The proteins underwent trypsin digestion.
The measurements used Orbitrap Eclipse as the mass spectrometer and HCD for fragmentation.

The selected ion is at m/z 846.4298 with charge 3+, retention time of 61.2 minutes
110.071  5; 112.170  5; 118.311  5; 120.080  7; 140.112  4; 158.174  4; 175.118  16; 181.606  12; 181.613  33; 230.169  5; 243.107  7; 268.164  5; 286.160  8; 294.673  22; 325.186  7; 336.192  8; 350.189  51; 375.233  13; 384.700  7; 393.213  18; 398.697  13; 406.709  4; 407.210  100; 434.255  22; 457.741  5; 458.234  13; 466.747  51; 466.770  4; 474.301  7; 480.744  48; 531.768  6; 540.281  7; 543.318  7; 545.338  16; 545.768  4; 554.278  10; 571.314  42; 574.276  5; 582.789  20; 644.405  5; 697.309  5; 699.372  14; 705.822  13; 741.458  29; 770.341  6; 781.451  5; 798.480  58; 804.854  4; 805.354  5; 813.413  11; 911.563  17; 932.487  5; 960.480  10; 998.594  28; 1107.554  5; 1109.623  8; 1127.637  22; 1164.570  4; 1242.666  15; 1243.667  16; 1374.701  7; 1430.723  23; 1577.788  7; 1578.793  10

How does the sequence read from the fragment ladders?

Neutral precursor mass: 2536.268 Da, from m/z 846.4298 at charge 3+.

Reading the y ions from the C-terminus, with water plus a proton (19.018) as the start:
y1 175.118: +156.100 = R
y3 375.233: +200.115 = a gap (could be L/I + S, or T + V, in either order)
y4 474.301: +99.068 = V
y5 545.338: +71.037 = A
y6 644.405: +99.067 = V
y7 741.458: +97.053 = P
y8 798.480: +57.022 = G
y9 911.563: +113.083 = L/I
y10 998.594: +87.031 = S
y11 1127.637: +129.043 = E
y12 1242.666: +115.029 = D
y14 1430.723: +188.057 = a gap (could be G + M, in either order)
y15 1577.788: +147.065 = F
What is left from the last y ion to MH+: 959.49 = an unassigned stretch

b series | from N-terminus | start H+ (1.007):
b1 434.255: +433.248 = E with the terminal +304.21
b2 571.314: +137.059 = H
b3 699.372: +128.058 = Q
b4 813.413: +114.041 = N
b5 960.480: +147.067 = F
b6 1107.554: +147.074 = F
b7 1164.570: +57.016 = G

Across the two ladders, b 1164.570 to the complement of y 1242.666: 131.05 = M

Sequence with mass gaps: (tmtpro)-EHQNFFGMDESLGPVAV[200.115]R. L stands for leucine or isoleucine, which have the same mass.

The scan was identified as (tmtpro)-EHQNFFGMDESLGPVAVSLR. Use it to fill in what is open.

SL accounts for the 200.115 gap (calc. 200.116).
Its calculated mass is 2536.270 Da, and the precursor gives 2536.268.

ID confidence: 0.99
Assigned peaks:
* 175.12 = y1
* 375.23 = y3
* 474.30 = y4
* 545.34 = y5
* 644.41 = y6
* 741.46 = y7
* 798.48 = y8
* 911.56 = y9
* 998.59 = y10
* 1127.64 = y11
* 1242.67 = y12
* 1430.72 = y14
* 1577.79 = y15
* 434.26 = b1
* 571.31 = b2
* 286.16 = b2^2
* 699.37 = b3
* 350.19 = b3^2
* 813.41 = b4
* 407.21 = b4^2
* 960.48 = b5
* 480.74 = b5^2
* 1107.55 = b6
* 554.28 = b6^2
* 1164.57 = b7
* 582.79 = b7^2
* 705.82 = b9^2
* 770.34 = b10^2
* 781.45 = y8-NH3
* 1109.62 = y11-H2O
* 398.70 = b4-NH3^2
* 545.77 = b6-NH3^2
* 574.28 = b7-NH3^2
* 697.31 = b9-NH3^2
* 804.85 = b11-H2O^2
* 543.32 = a2
* 932.49 = a5
* 243.11 = internal-QN
* 268.16 = internal-LGP
* 325.19 = internal-GPVA
* 110.07 = Imm-H
* 120.08 = Imm-F
* 805.35 = b11-H2O^2 iso1
* 1243.67 = y12 iso1
* 1578.79 = y15 iso1